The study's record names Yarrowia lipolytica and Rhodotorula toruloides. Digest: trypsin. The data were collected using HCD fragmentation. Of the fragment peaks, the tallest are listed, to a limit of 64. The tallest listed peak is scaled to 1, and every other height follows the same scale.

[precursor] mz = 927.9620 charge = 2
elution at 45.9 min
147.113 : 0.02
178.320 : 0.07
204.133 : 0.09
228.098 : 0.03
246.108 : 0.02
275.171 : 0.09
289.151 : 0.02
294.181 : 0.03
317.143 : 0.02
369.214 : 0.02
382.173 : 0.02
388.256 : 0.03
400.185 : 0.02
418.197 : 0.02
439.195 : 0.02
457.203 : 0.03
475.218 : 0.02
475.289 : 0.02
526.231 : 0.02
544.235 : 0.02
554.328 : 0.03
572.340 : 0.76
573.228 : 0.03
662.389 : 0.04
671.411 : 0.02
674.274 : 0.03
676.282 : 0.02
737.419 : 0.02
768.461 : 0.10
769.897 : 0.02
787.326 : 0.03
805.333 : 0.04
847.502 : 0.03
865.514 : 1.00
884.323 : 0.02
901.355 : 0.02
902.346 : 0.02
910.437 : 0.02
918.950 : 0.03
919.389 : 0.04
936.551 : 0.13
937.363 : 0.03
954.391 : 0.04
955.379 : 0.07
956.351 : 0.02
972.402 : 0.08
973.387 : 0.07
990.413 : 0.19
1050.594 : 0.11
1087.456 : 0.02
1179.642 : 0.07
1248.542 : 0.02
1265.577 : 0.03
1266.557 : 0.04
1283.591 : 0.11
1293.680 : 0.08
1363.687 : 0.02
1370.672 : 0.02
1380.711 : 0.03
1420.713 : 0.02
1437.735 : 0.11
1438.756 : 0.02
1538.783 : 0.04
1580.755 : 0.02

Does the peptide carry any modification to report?
None to report.

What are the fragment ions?
m/z 147.113: y1 +K
m/z 204.133: y2 +G
m/z 275.171: y3 +A
m/z 388.256: y4 +L
m/z 475.289: y5 +S
m/z 572.340: y6 +P
m/z 671.411: y7 +V
m/z 768.461: y8 +P
m/z 865.514: y9 +P
m/z 936.551: y10 +A
m/z 1050.594: y11 +N
m/z 1179.642: y12 +E
m/z 1293.680: y13 +N
m/z 1380.711: y14 +S
m/z 1437.735: y15 +G
m/z 1538.783: y16 +T
m/z 769.897: y16(2+)
m/z 246.108: b3 +STG
m/z 317.143: b4 +A
m/z 418.197: b5 +T
m/z 475.218: b6 +G
m/z 805.333: b9 +SNE
m/z 990.413: b11 +NA
m/z 1087.456: b12 +P
m/z 1283.591: b14 +PV
m/z 1580.755: b17 +PSL
m/z 554.328: y6-H2O
m/z 847.502: y9-H2O
m/z 1363.687: y14-NH3
m/z 1420.713: y15-NH3
m/z 228.098: b3-H2O
m/z 400.185: b5-H2O
m/z 457.203: b6-H2O
m/z 544.235: b7-H2O
m/z 787.326: b9-H2O
m/z 902.346: b10-NH3
m/z 972.402: b11-H2O
m/z 973.387: b11-NH3
m/z 1265.577: b14-H2O
m/z 1266.557: b14-NH3
m/z 289.151: a4
m/z 918.950: p-H2O(2+)
m/z 294.181: int. PPV
m/z 369.214: int. PSLA

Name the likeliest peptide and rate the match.
STGATGSNENAPPVPSLAGK, probability 99%

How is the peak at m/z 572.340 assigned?
The peak at m/z 572.340 is y6: the last 6 residues (PSLAGK), charge 1+.

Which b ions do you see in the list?
b3, b4, b5, b6, b9, b11, b12, b14 and b17.

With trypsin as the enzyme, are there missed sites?
No.

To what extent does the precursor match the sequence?
Calc. m/z 927.9632, error -1.3 ppm.